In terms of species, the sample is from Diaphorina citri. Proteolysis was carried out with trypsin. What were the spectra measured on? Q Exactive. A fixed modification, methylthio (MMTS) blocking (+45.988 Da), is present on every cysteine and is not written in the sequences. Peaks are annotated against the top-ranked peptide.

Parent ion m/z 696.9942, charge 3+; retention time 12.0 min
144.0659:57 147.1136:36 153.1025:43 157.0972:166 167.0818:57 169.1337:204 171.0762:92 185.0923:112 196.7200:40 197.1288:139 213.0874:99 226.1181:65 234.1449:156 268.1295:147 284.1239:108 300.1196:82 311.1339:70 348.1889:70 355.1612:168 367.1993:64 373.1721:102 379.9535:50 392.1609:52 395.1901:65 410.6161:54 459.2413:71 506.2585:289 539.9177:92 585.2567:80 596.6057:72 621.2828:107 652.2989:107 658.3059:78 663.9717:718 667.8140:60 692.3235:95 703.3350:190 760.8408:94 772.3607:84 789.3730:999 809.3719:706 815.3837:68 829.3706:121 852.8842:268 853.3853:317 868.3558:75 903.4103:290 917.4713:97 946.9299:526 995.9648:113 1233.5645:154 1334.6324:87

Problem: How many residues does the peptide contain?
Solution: Number of residues: 21.

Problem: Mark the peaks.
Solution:
147.1136 y1
157.0972 PS-CO internal
167.0818 PS-H2O internal
169.1337 a2
185.0923 PS internal
197.1288 b2
213.0874 PD internal
234.1449 y2
284.1239 PDA internal
300.1196 SPD internal
348.1889 y3
355.1612 PADA internal
367.1993 b4-H2O
373.1721 PSTS internal
395.1901 y8++
459.2413 y9++
506.2585 y5
585.2567 PSTSPD internal
621.2828 y6
663.9717 y20+++
667.8140 y13++
692.3235 y7
703.3350 y14++
760.8408 y15++
772.3607 y8-NH3
789.3730 y8
809.3719 y16++
852.8842 y17++
853.3853 y17++ M+1
903.4103 y18++
917.4713 y9
946.9299 y19++
1233.5645 y12
1334.6324 y13

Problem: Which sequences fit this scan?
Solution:
1) VPSTSPDATSNDKPADASNSK - 99%